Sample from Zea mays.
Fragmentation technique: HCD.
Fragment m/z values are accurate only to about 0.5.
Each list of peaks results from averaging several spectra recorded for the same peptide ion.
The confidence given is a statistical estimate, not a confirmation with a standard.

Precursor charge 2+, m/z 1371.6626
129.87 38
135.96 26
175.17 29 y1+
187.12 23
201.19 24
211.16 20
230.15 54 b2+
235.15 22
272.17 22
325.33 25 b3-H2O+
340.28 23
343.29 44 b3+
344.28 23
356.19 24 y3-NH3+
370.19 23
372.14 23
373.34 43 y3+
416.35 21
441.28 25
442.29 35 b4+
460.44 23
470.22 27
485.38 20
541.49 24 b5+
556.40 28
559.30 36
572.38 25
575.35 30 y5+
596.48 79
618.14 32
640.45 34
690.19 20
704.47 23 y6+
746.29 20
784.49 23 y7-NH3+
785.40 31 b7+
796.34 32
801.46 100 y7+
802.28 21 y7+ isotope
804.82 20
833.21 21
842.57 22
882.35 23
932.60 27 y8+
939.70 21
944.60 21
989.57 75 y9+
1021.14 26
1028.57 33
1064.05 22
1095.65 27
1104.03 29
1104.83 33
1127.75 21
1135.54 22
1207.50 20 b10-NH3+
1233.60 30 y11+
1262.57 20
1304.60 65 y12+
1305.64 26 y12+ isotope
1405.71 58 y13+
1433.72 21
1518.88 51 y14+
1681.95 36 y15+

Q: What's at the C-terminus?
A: Arginine, i.e. R.

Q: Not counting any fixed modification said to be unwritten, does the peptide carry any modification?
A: No modifications to list.

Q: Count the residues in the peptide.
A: 24 amino acid residues.

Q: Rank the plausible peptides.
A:
1. TQIVVEDLYYLTAEDGMPETTPTR (0.99)

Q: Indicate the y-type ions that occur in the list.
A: y1, y3, y5, y6, y7, y8, y9, y11, y12, y13, y14 and y15.